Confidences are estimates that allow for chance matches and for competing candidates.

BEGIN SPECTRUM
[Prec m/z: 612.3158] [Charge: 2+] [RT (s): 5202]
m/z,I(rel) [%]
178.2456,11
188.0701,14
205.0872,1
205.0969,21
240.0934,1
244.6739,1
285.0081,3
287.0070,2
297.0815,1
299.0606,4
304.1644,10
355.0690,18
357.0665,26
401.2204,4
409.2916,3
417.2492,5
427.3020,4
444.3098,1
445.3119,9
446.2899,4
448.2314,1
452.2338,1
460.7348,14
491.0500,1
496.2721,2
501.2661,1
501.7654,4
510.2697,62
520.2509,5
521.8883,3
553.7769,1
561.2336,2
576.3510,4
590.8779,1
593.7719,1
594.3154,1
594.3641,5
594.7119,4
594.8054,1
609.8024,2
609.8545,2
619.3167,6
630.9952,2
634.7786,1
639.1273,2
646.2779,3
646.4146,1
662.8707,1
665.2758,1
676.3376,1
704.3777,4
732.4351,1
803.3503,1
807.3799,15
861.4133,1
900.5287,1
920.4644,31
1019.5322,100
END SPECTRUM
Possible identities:
1) RSFEVGMLVW 0.99
Modifications: none; Chemical formula: C57H86N14O14S; Explained intensity: 64%; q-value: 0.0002; Source protein: PWWP domain-containing DNA repair factor 3A (PWWP3A, Q2TAK8); Residues: 407-416; Species: Homo sapiens; Measured neutral mass: 1222.617 Da
Explained peaks: 205.0969 = y1; 304.1644 = y2; 401.2204 = internal VGML; 417.2492 = y3; 460.7348 = b8^2; 501.2661 = b9-18^2; 510.2697 = b9^2; 520.2509 = b4; 619.3167 = b5; 676.3376 = b6; 704.3777 = y6; 807.3799 = b7; 920.4644 = b8; 1019.5322 = b9

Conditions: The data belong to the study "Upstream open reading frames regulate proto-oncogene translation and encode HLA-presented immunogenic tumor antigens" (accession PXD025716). Taxonomy: Homo sapiens. Sample conditions: material: CD34-enriched hematopoietic progenitor cells from mobilized blood; clinical group: benign (no hematological malignancy); extract: HLA class I peptides (W6/32 immunoaffinity); method: nano-LC-MS/MS, Orbitrap Fusion Lumos, CID, positive. Measurement was carried out with no protease digestion. Precursor fragmentation: CID.